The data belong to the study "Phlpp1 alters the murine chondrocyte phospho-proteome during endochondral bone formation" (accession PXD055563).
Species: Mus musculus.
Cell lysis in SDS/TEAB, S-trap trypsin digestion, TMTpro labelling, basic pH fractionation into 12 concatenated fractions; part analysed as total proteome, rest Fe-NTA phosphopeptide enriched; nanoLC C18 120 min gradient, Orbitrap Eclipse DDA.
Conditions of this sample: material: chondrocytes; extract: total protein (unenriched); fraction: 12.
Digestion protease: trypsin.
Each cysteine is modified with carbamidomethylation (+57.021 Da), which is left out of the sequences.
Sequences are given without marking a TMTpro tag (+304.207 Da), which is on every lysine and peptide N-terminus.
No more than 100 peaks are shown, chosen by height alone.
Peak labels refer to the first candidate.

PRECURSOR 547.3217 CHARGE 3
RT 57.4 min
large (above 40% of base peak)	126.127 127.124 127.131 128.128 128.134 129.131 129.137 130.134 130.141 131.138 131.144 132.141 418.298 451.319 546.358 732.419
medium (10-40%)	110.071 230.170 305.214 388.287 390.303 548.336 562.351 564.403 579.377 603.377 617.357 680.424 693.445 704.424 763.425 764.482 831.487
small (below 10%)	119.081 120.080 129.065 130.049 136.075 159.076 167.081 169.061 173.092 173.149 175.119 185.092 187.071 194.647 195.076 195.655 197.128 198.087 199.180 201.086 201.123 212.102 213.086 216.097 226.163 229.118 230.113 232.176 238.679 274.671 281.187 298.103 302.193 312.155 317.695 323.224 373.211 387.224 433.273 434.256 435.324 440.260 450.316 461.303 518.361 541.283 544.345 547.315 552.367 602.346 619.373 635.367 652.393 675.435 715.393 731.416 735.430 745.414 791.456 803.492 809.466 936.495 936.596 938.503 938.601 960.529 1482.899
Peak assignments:
- reporter ion, 126.127
- reporter ion, 127.124
- reporter ion, 127.131
- reporter ion, 128.128
- reporter ion, 128.134
- reporter ion, 129.131
- reporter ion, 129.137
- reporter ion, 130.134
- reporter ion, 130.141
- reporter ion, 131.138
- reporter ion, 131.144
- reporter ion, 132.141
- int. GE-CO, 159.076
- int. GE-H2O, 169.061
- int. GE, 187.071
- int. EV-CO, 201.123
- int. TQ-H2O, 212.102
- y1++, 226.163
- int. EV, 229.118
- int. TQ, 230.113
- tag ion, 305.214
- a1, 390.303
- b1, 418.298
- y1, 451.319
- a2, 518.361
- y2-NH3, 562.351
- y2, 579.377
- b3, 603.377
- y3, 680.424
- a4, 704.424
- b4-NH3, 715.393
- b4, 732.419
- y4-H2O, 791.456
- a5, 803.492
- y4, 809.466
- b5, 831.487
- b6, 960.529
Matches:
#1 IQGEVETQK, probability 99%
Neutral mass: 1638.943 Da